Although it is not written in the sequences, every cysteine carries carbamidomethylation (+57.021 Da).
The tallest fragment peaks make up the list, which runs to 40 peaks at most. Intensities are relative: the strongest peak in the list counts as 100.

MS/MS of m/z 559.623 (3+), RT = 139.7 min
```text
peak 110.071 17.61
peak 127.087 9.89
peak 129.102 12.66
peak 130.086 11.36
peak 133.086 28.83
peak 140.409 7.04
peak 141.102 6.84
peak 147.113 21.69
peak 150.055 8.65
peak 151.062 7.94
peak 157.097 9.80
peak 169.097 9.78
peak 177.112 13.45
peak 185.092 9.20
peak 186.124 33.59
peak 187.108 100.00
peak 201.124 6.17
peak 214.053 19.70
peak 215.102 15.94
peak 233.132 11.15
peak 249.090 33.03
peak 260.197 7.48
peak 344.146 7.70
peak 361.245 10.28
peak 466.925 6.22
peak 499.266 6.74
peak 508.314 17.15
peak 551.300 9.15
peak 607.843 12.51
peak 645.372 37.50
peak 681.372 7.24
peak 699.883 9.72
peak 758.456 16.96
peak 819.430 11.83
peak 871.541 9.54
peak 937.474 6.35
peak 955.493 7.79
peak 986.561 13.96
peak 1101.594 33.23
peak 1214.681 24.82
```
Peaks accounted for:
147.113,y1
260.197,y2
361.245,y3
508.314,y4
645.372,y5
758.456,y6
871.541,y7
986.561,y8
1101.594,y9
551.300,y9(2+)
1214.681,y10
607.843,y10(2+)
215.102,b2
129.102,y1-H2O
130.086,y1-NH3
187.108,a2
201.124,internal VT
249.090,internal TM[Oxidation]
344.146,internal IDD
499.266,internal IHFT
110.071,imm. H
Top hit: N[Deamidated]VTM[Oxidation]IDDLIHFTLK (probable, 95%)
PTMs: deamidation on N1 and oxidation on M4; Elemental formula: C75H121N17O24S; Monoisotopic mass: 1675.8491 Da; Cleavages seen: 11 of 13; Protein: Cytochrome b-c1 complex subunit 1, mitochondrial (COR1, P07256); Position in protein: 336-349; Neutral mass: 1675.847 Da; Order taken from the database: N1-V2, T3-M4

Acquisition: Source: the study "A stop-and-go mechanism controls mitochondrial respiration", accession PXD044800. The sample originates from Saccharomyces cerevisiae. Sample details: material: mitochondria. enzyme=trypsin. Run on Orbitrap Exploris 480.